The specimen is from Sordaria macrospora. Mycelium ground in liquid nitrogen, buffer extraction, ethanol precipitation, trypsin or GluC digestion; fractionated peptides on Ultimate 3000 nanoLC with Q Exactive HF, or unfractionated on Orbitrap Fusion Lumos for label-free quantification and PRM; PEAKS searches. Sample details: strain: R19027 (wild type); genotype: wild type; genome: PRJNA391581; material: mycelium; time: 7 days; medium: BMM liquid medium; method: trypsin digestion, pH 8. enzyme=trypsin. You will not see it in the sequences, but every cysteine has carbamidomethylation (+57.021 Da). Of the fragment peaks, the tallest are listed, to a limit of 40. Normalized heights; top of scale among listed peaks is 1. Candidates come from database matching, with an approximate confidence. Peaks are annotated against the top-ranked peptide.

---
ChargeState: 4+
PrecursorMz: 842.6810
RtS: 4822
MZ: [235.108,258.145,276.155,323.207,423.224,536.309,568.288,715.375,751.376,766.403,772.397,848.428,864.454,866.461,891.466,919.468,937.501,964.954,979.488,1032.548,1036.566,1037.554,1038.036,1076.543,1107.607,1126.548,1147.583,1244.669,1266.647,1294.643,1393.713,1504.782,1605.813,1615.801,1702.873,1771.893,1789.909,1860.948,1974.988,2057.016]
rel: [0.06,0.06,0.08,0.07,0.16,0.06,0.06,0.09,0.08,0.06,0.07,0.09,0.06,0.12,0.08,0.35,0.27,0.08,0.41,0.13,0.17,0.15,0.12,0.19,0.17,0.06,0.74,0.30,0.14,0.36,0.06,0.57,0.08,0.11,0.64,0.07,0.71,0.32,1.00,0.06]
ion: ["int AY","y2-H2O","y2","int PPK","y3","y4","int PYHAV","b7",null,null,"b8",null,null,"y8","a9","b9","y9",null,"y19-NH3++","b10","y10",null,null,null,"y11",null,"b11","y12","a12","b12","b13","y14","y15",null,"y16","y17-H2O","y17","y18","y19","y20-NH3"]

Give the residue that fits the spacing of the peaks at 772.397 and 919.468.
The match is phenylalanine (F): gap 147.071, residue mass 147.068.

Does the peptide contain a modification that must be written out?
No, nothing to report.

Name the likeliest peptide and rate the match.
APPKSAYGFLDFVNASPTPYHAVATSAALFEK
Match probability: 0.99

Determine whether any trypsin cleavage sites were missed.
Yes, 1: after K4.